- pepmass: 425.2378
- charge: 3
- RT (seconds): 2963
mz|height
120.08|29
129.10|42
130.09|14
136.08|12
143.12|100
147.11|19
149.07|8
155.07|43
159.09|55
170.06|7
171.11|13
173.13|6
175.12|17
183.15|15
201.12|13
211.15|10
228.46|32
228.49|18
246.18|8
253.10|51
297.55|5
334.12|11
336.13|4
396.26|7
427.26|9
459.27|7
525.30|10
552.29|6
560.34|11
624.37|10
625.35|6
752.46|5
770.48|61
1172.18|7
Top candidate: GLWM[+15.9949]PLGKEVK
Probability: 0.99
Other candidates: none
PTMs: oxidation on M4; Error: +1.2 ppm; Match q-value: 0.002; Protein: Retinitis pigmentosa 9 protein (RP9, Q8TA86)
Peaks accounted for: a2 143.12, y7 770.48, immonium W 159.09, y1-18 129.10, y1 147.11, PL-28 internal 183.15, y1-17 130.09, b2 171.11, WM[+15.9949] internal 334.12, y5 560.34, PLGKEV internal 624.37, PL internal 211.15, y8-64^2 427.26, y2 246.18, y8^2 459.27, PLGK internal 396.26, y9^2 552.29, y7-18 752.46

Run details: Species of origin: Homo sapiens. Enzymatic digestion was performed using trypsin. Peptides were fragmented with HCD and the spectra were recorded on Orbitrap Exploris 480.